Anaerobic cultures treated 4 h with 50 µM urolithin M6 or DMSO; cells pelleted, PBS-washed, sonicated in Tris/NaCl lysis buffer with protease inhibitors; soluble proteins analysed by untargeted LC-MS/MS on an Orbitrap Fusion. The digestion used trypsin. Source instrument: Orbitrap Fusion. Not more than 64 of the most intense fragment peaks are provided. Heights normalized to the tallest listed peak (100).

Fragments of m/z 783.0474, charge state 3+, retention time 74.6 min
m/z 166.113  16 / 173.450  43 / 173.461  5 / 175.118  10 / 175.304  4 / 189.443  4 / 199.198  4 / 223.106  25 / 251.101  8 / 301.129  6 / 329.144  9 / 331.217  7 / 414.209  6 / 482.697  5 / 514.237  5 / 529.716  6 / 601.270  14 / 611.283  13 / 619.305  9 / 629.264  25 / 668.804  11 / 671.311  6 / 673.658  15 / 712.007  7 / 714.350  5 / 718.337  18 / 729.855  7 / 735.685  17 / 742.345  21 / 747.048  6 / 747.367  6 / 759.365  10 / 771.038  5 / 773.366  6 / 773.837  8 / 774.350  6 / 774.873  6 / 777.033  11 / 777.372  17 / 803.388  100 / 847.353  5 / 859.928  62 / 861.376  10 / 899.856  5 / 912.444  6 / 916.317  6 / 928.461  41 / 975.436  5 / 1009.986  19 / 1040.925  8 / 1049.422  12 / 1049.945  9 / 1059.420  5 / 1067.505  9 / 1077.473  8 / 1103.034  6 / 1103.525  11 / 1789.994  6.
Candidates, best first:
- AAADYHIGIVTGSVSQSEDDRR: 0.99
Formula: C97H155N31O37 | Monoisotopic mass: 2346.1200 Da | Mass error: +0.2 ppm | Share of listed intensity explained: 62% | Cleavages seen: 12 of 21 | Protein: Periplasmic binding protein domain-containing protein (CLOSTASPAR_02142, C0CYR5) | Taxon: [Clostridium] asparagiforme | Stretches of unproven order: T11-D20
Fragment assignments:
y2(2+): 166.113
y1: 175.118
int(YH): 301.129
b4: 329.144
y2: 331.217
int(YHI): 414.209
a6: 601.270
b6: 629.264
y12(2+): 668.804
y19(3+): 712.007
a7: 714.350
y13(2+): 718.337
y20(3+): 735.685
b7: 742.345
y21(3+): 759.365
y14(2+): 774.873
p-H2O(3+): 777.033
p-NH3(3+): 777.372
y15(2+): 803.388
y16(2+): 859.928
b9: 912.444
y17(2+): 928.461
y18(2+): 1009.986
y19(2+): 1067.505
y20(2+): 1103.034